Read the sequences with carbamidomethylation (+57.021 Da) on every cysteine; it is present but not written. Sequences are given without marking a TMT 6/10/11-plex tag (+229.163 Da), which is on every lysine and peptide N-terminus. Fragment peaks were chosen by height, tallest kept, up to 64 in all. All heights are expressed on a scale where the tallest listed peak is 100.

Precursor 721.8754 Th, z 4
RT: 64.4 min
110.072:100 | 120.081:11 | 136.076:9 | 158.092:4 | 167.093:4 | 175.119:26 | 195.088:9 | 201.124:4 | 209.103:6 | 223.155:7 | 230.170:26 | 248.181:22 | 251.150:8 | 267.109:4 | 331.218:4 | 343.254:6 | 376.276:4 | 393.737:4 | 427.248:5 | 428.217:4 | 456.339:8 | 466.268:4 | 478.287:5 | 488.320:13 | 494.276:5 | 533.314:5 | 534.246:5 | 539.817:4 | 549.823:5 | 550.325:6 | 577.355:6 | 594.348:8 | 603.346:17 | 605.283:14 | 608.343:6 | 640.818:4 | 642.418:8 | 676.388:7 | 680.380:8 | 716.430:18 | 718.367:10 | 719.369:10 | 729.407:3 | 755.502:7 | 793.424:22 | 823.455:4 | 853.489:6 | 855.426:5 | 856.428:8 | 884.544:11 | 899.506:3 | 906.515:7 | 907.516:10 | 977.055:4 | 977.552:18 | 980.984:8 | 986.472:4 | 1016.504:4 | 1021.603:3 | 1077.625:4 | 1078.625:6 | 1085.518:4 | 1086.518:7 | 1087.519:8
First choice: LLWLEHGHLEGDDTDAHIDTLVR
Confidence in the match: 0.99
Close rivals: none found
Elemental formula: C125[13C]4H199N34[15N]O40; Monoisotopic mass: 2883.4718 Da; Share of listed intensity explained: 56%; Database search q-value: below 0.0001; Source protein: Agmatine deiminase (Synpcc7942_2402, Q31KI7); Location: 225-247; Organism: Synechococcus elongatus; Observed mass: 2883.472 Da; Residues the ladder does not order: L9-E10, G11-D15, T20-V22
Peak assignments:
m/z 110.072: immonium H
m/z 158.092: y1-NH3
m/z 167.093: HG-CO internal
m/z 175.119: y1
m/z 195.088: HG internal
m/z 209.103: AH internal
m/z 223.155: HL-CO internal
m/z 230.170: intact tag
m/z 251.150: HL internal
m/z 267.109: EH internal
m/z 343.254: b1
m/z 427.248: y7++
m/z 456.339: b2
m/z 488.320: y4
m/z 539.817: b7++
m/z 603.346: y5
m/z 608.343: b8++
m/z 642.418: b3
m/z 716.430: y6
m/z 729.407: b10++
m/z 755.502: b4
m/z 853.489: y7
m/z 884.544: b5
m/z 906.515: y8-H2O
m/z 980.984: b15++
m/z 1016.504: b16++
m/z 1021.603: b6
m/z 1078.625: b7

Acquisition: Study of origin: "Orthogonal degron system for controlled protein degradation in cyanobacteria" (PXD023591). Sample origin: Synechococcus elongatus PCC 7942 = FACHB-805. The study installs and optimizes an orthogonal degron system for inducible, controlled protein degradation in the cyanobacterium Synechococcus elongatus PCC 7942. Proteome-wide effects were assessed by TMT-labelled quantitative proteomics comparing uninduced cultures with cultures induced for 2 h and 4 h, three replicates each, all multiplexed in one run. The sample: strain: PCC 7942; method: TMT labelling, nanoLC-MS/MS Q Exactive HF-X, HCD DDA; mixed conditions: uninduced, 2 h induced, 4 h induced degron system (3 replicates each). Enzyme used for proteolysis: trypsin.